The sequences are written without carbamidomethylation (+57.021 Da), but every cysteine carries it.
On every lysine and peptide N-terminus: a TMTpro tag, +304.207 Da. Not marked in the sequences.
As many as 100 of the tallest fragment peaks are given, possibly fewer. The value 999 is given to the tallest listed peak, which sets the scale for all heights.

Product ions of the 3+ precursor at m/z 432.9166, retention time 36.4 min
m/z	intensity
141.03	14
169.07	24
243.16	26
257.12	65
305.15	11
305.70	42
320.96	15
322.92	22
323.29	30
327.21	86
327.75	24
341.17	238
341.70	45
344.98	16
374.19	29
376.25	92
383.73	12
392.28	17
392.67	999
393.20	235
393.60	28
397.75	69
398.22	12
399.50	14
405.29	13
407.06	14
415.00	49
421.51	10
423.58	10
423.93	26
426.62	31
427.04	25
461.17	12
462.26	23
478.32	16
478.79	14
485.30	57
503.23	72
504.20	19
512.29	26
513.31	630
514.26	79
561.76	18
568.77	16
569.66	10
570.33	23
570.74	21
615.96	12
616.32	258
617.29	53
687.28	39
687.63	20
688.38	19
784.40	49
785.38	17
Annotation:
y7 2+ 392.67
b2 513.31
y5 616.32
b4 2+ 341.17
b1 376.25
b2 iso1 514.26
y4 503.23
b5 2+ 397.75
b2 2+ 257.12
y5 iso1 617.29
y7 784.40
b3 2+ 305.70
y6 687.28
y3 374.19
b6 2+ 462.26
y4 iso1 504.20
y7 iso1 785.38
Interpretation: AHPALEQAR (confident)
Modifications: only the fixed ones
Formula: C50[13C]7H94N16[15N]2O16
Calculated monoisotopic mass: 1295.7271 Da
Precursor mass error: +0.7 ppm
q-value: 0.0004
Residues whose order the peaks leave open: Q7-R9

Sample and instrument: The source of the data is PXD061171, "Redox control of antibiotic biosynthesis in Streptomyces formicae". Sample organism: Streptomyces formicae. Peptides were produced with trypsin as the protease. The instrument in this experiment was Orbitrap Eclipse; ions were fragmented by CID. Low-resolution MS/MS; allow 0.5 m/z on fragment masses.